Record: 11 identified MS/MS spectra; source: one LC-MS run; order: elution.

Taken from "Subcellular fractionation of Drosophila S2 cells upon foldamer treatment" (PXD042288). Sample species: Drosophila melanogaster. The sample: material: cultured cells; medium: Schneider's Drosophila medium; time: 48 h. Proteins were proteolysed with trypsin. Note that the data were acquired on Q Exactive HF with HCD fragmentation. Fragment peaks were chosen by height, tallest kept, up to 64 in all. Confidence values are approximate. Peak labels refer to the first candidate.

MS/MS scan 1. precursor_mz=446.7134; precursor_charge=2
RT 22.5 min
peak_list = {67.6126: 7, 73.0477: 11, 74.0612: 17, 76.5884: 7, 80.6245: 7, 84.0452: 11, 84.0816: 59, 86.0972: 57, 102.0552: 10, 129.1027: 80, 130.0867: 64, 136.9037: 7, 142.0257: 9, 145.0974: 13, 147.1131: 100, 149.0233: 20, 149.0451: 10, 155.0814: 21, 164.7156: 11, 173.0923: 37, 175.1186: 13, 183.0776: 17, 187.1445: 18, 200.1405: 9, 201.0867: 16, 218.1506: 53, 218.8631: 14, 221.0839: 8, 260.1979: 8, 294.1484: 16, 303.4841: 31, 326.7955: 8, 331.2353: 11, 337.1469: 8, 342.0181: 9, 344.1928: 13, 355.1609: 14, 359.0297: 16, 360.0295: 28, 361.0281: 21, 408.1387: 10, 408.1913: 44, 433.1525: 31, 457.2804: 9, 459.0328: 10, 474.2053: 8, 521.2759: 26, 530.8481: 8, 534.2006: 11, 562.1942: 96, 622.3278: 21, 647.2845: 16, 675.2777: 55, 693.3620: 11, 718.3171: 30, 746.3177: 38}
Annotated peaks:
84.05: Imm-E-H2O
84.08: Imm-K-NH3
86.10: Imm-L/I
102.06: Imm-E
129.10: y1-H2O
130.09: y1-NH3
147.11: y1
200.14: y2-H2O
218.15: y2
331.24: y3
433.15: b3
534.20: a4
562.19: b4
647.28: a5
675.28: b5
718.32: y6-H2O
746.32: b6
Potential peptides:
  RC[+58.0055]DELAK - 90%

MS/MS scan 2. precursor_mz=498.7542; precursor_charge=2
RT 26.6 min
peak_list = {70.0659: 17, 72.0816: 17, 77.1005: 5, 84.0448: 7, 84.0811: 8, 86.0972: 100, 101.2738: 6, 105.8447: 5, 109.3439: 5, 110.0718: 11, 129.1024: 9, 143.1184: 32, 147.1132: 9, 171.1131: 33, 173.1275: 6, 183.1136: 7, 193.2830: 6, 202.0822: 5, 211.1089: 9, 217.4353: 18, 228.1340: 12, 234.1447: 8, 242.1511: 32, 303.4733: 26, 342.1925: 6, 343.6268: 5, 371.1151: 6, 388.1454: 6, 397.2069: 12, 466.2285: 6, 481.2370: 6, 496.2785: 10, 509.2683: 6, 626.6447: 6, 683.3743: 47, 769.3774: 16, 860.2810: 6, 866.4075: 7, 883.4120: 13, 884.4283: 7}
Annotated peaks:
72.08: Imm-V
84.04: Imm-E-H2O
84.08: Imm-K-NH3
86.10: Imm-L/I
129.10: y1-H2O
147.11: y1
211.11: b2-NH3
228.13: b2
234.14: y2
388.15: int. NSGE
397.21: y3
496.28: y4
769.38: y7
883.41: y8
Potential peptides:
  INSGEVYSK - 99%
Calculated mass: 995.4924 Da
Error: +1.5 ppm
Bonds covered: 6 of 8
Stretches of unproven order: S3-E5

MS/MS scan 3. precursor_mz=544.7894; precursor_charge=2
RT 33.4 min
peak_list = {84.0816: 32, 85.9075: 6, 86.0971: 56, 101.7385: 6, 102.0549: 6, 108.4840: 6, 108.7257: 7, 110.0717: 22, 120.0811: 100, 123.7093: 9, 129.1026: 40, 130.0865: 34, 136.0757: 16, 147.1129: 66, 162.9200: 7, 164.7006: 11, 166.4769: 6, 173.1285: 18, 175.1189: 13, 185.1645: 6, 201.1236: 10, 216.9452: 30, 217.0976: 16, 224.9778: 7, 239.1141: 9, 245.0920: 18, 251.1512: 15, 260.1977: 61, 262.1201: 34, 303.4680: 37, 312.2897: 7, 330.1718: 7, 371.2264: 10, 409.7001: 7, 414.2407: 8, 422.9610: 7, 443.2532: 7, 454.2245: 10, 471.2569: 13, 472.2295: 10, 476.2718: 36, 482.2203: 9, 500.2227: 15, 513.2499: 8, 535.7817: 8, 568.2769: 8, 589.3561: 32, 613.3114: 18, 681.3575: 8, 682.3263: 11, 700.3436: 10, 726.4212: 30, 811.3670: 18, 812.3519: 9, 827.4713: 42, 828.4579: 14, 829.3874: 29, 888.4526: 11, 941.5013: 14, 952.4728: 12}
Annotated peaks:
84.08: Imm-K-NH3
86.10: Imm-L/I
102.05: Imm-E
110.07: Imm-H
120.08: Imm-F
129.10: y1-H2O
130.09: y1-NH3
147.11: y1
173.13: int. LS-CO
201.12: int. LS
239.11: int. TH
245.09: b2-NH3
251.15: int. HL
260.20: y2
262.12: b2
371.23: y3-H2O
414.24: y7^2
443.25: int. LSEI
471.26: y8^2
472.23: a4
476.27: y4
482.22: b4-H2O
500.22: b4
535.78: parent-H2O^2
589.36: y5
613.31: b5
682.33: b6-H2O
700.34: b6
726.42: y6
811.37: b7-H2O
812.35: b7-NH3
827.47: y7
829.39: b7
941.50: y8
Potential peptides:
  FNTHLSEIK - 99%
Calculated mass: 1087.5662 Da
Error: -1.8 ppm
Bonds covered: 8 of 8
Stretches of unproven order: none

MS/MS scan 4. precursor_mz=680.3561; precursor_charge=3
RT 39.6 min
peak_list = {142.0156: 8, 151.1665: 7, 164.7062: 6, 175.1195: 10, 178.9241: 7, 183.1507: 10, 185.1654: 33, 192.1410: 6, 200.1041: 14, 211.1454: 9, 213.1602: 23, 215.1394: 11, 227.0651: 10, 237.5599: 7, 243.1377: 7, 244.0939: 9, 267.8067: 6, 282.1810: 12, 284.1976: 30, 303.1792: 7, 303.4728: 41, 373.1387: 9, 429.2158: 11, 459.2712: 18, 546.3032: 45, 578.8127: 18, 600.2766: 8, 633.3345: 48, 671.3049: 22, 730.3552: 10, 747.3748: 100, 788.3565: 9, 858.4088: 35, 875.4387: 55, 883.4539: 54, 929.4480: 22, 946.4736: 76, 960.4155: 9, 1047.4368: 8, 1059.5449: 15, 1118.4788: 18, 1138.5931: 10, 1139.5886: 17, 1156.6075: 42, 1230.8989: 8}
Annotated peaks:
175.12: y1
183.15: int. PL-CO
185.17: a2
200.10: int. AQ
211.15: int. PL
213.16: b2
244.09: int. QD
282.18: int. PLA
284.20: b3
303.18: y2
373.14: int. DQE
429.22: y8-H2O^2
459.27: y4
546.30: y5
578.81: y11^2
633.33: y6
730.36: y7-NH3
747.37: y7
858.41: y8-NH3
875.44: y8
883.45: b8
929.45: y9-NH3
946.47: y9
1059.54: y10
1138.59: y11-H2O
1139.59: y11-NH3
1156.61: y11
Potential peptides:
  IVAVQDQEPLAQNSSGVQR - 99%
Calculated mass: 2038.0443 Da
Error: +1.0 ppm
Bonds covered: 12 of 18
Stretches of unproven order: I1-V2, V4-E8, G16-V17
Apparently also in the isolation window: LEASGDYSFTDR, 2+, precursor 680.80. Ions: y6 788.36, y8 960.42, y9 1047.44, y10 1118.48

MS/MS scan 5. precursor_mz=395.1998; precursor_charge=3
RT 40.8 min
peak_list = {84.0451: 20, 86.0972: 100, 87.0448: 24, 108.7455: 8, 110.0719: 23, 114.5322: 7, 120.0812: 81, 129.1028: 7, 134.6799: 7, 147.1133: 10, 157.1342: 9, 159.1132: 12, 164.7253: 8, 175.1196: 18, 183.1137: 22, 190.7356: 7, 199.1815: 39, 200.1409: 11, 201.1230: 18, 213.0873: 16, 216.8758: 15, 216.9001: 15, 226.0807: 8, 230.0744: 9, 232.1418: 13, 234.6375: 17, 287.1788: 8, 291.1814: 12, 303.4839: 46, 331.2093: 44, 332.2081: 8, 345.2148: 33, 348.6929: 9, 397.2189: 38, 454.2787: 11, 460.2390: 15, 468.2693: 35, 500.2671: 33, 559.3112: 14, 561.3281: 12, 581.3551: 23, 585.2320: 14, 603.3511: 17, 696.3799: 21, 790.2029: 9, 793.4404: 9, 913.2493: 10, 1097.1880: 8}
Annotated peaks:
84.05: Imm-Q-NH3
86.10: Imm-L/I
110.07: Imm-H
120.08: Imm-F
175.12: y1
213.09: int. PD
226.08: b2-H2O
232.14: y2
234.64: y4^2
291.18: y5^2
331.21: y3
348.69: y6^2
397.22: y7^2
468.27: y4
581.36: y5
585.23: b5-H2O
696.38: y6
793.44: y7
Potential peptides:
  QDFPDLHVGR - 99%
Calculated mass: 1182.5782 Da
Error: -0.5 ppm
Bonds covered: 7 of 9
Stretches of unproven order: Q1-F3

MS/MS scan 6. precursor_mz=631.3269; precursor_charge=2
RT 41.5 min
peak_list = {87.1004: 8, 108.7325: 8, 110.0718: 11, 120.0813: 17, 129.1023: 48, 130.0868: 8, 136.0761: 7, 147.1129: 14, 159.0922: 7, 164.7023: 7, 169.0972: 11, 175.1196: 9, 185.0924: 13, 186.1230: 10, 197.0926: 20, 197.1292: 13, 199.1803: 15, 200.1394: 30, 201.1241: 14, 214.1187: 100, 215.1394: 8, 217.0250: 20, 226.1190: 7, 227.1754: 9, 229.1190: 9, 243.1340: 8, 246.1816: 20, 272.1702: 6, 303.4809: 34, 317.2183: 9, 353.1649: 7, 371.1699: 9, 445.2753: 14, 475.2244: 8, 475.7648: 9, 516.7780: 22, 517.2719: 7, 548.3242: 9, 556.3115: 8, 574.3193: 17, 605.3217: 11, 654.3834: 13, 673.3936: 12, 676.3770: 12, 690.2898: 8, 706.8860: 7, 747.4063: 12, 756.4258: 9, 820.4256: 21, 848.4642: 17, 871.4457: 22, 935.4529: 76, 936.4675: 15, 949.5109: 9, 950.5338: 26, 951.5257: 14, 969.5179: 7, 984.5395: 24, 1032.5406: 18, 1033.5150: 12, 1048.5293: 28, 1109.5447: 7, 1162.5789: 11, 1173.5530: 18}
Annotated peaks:
186.12: a2
197.09: b2-NH3
214.12: b2
246.18: y2
317.22: y3
445.28: y4
475.22: int. IDM[+15.9949]V
556.31: y5-H2O
574.32: y5
673.39: y6
756.43: y7-CH4SO
820.43: y7
935.45: y8
984.54: y9-CH4SO
1048.53: y9
1162.58: y10
Potential peptides:
  VNIDM[+15.9949]VEQAKV - 99%
Calculated mass: 1260.6384 Da
Error: +0.7 ppm
Bonds covered: 9 of 10
Stretches of unproven order: K10-V11

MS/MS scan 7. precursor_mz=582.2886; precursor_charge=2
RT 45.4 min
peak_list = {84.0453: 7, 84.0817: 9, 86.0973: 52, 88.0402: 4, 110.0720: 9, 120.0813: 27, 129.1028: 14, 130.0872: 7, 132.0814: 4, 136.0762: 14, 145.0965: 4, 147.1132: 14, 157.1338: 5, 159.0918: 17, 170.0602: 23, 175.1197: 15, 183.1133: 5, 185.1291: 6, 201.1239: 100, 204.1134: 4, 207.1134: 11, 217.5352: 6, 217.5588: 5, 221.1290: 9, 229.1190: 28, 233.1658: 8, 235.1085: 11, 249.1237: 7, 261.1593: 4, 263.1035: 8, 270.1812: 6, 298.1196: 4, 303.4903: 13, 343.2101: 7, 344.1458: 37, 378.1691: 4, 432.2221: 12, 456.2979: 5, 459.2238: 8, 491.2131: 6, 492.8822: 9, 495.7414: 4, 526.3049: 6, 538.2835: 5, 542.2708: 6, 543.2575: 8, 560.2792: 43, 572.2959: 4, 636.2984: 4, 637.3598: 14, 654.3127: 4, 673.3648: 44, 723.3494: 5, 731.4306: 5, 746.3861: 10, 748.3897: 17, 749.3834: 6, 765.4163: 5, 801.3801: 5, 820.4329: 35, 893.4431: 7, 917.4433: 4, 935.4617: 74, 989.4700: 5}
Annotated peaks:
84.05: Imm-E-H2O
86.10: Imm-L/I
88.04: a1
120.08: Imm-F
175.12: y1
201.12: a2
229.12: b2
233.17: int. FI-CO
235.11: int. DF-CO
261.16: int. FI
263.10: int. DF
344.15: b3
432.22: y3
459.22: y7-H2O^2
491.21: b4
542.27: y4-H2O
543.26: y4-NH3
560.28: y4
673.36: y5
820.43: y6
917.44: y7-H2O
935.46: y7
989.47: b8
Potential peptides:
  DIDFIQQER - 99%
Calculated mass: 1162.5619 Da
Error: +0.7 ppm
Bonds covered: 6 of 8
Stretches of unproven order: D1-I2, Q7-E8

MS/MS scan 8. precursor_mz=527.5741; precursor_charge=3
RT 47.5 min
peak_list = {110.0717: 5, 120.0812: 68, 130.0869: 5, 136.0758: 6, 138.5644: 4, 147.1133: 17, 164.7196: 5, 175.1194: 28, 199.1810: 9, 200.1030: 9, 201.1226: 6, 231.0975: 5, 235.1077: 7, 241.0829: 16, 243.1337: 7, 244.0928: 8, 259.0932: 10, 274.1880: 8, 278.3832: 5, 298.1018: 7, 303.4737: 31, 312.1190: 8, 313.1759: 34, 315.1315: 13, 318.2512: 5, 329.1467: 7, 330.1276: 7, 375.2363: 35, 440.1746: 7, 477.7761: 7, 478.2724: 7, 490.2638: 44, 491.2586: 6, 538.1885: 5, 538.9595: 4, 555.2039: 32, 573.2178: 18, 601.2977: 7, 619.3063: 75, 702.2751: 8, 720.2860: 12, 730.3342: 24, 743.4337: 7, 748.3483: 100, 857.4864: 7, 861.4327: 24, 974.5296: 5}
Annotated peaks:
120.08: Imm-F
175.12: y1
200.10: int. AQ
201.12: int. TV
231.10: a2
241.08: b2-H2O
243.13: int. LE
244.09: int. QD
259.09: b2
274.19: y2
312.12: b3-H2O
315.13: int. AQD
329.15: int. EAQ
330.13: b3
375.24: y3
440.17: b4-H2O
490.26: y4
555.20: b5-H2O
573.22: b5
601.30: y5-H2O
619.31: y5
702.28: b6-H2O
720.29: b6
730.33: y6-H2O
748.35: y6
861.43: y7
Potential peptides:
  EEAQDFLEEDTVR - 99%
Calculated mass: 1579.7002 Da
Error: +0.2 ppm
Bonds covered: 10 of 12
Stretches of unproven order: Q4-D5

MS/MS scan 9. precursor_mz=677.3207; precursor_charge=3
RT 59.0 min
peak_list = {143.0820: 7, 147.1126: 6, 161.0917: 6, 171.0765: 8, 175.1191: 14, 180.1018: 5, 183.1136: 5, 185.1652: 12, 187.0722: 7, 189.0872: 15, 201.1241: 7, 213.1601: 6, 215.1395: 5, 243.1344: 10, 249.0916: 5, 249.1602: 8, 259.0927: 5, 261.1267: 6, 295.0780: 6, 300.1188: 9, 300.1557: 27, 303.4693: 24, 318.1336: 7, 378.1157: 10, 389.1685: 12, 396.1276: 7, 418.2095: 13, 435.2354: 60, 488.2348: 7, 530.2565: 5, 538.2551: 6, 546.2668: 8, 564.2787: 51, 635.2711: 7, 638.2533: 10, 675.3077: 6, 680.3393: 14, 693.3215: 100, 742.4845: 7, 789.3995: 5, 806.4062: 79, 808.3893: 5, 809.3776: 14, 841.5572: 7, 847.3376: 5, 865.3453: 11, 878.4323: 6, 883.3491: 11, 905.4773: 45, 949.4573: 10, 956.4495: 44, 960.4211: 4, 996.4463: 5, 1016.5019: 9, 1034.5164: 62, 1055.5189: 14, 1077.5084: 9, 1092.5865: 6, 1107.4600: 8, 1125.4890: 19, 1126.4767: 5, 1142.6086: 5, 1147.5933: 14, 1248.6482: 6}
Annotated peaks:
161.09: a2
171.08: b2-H2O
175.12: y1
185.17: int. VL-CO
189.09: b2
213.16: int. VL
215.14: int. TL
243.13: int. LE
249.09: int. M[+15.9949]T
259.09: int. EE
295.08: int. M[+15.9949]M[+15.9949]
300.12: b3-H2O
318.13: b3
378.12: int. M[+15.9949]M[+15.9949]T-H2O
389.17: b4
396.13: int. M[+15.9949]M[+15.9949]T
418.21: y3-NH3
435.24: y3
488.23: b5
546.27: y4-H2O
564.28: y4
635.27: b6
675.31: y5-H2O
693.32: y5
806.41: y6
865.35: b8-H2O
883.35: b8
905.48: y7
996.45: b9
1016.50: y8-H2O
1034.52: y8
1125.49: b10
1147.59: y9
1248.65: y10
Potential peptides:
  STEAVM[+15.9949]M[+15.9949]TLEVLEEPYR - 99%
Calculated mass: 2028.9384 Da
Error: +0.9 ppm
Bonds covered: 14 of 16
Stretches of unproven order: S1-T2, P15-Y16
Apparently also in the isolation window: DALVFEAASEFR, 2+, precursor 677.84. Ions: b2 187.07, b3 300.16, y6 680.34, y7 809.38, y8 956.45, y9 1055.52

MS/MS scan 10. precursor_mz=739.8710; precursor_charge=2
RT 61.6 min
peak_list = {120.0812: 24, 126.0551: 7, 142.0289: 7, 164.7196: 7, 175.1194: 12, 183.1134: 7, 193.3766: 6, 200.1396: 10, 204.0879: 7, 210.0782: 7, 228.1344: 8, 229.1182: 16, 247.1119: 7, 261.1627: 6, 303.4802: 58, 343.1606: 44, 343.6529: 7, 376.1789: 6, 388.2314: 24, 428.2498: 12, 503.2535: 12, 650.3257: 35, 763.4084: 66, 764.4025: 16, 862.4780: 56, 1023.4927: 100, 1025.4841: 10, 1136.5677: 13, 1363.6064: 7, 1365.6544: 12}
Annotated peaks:
120.08: Imm-F
175.12: y1
200.14: int. NL-CO
228.13: int. NL
229.12: b2
343.16: b3
388.23: y3
503.25: y4
650.33: y5
763.41: y6
862.48: y7
1023.49: y8
1136.57: y9
1365.65: y11
Potential peptides:
  LDNLC[+58.0055]VIFDVNR - 90%

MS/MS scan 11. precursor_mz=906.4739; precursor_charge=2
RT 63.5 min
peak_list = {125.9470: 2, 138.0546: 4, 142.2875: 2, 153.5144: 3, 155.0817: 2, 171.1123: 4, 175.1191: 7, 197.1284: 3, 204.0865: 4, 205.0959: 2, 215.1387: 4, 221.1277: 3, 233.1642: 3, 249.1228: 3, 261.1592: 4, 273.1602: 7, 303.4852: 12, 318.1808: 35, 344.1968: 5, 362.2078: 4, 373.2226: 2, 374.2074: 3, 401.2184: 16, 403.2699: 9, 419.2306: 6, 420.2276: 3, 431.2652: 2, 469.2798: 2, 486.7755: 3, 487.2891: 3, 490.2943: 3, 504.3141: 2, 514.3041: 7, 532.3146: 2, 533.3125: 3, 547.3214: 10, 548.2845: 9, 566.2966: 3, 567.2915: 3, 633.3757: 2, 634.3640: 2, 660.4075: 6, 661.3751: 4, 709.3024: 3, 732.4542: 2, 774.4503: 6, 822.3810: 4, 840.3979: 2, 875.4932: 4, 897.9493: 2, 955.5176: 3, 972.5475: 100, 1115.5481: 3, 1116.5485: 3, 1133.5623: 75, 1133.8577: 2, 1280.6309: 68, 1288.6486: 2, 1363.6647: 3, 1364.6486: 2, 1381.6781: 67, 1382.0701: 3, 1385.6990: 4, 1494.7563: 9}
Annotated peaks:
171.11: b2
175.12: y1
197.13: int. LT-H2O
205.10: int. GF
215.14: int. LT
221.13: int. TF-CO
233.16: int. FL-CO
249.12: int. TF
261.16: int. FL
318.18: b3
344.20: int. FLT-H2O
362.21: int. FLT
403.27: a4
419.23: int. GFLT
431.27: b4
486.78: y9^2
490.29: y4
514.30: b5-H2O
532.31: b5
547.32: y5
567.29: y10^2
660.41: y6
661.38: b6-H2O
774.45: y7
822.38: b7-H2O
840.40: b7
875.49: y8
897.95: parent-NH3^2
955.52: y9-NH3
972.55: y9
1115.55: y10-H2O
1116.55: y10-NH3
1133.56: y10
1280.63: y11
1363.66: y12-H2O
1364.65: y12-NH3
1381.68: y12
1494.76: y13
Potential peptides:
  LGFLTFC[+58.0055]PTNLGTTIR - 90%